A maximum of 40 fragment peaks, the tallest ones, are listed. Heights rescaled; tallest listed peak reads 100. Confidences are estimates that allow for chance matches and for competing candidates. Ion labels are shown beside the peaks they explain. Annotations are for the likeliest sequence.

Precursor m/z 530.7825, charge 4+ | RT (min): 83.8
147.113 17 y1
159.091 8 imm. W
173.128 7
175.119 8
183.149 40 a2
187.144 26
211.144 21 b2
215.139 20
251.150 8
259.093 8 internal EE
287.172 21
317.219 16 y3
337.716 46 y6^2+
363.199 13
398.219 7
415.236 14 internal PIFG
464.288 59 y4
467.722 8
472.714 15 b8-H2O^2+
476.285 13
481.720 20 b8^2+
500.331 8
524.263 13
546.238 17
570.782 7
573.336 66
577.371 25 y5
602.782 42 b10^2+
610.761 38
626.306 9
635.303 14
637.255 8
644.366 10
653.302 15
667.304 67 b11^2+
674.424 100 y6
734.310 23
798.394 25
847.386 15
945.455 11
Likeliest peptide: IPWHM(ox)GHSIEEIPIFGLK
Match probability: 0.99
Mods: oxidation on M5; Monoisotopic mass: 2119.0925 Da; Error: +4.0 ppm; Bond coverage: 9 of 17; Measured neutral mass: 2119.101 Da

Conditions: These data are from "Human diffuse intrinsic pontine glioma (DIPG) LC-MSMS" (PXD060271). This sample is of Homo sapiens origin. The digesting enzyme was trypsin. The mass spectrometer used was Q Exactive HF, with HCD as the fragmentation method.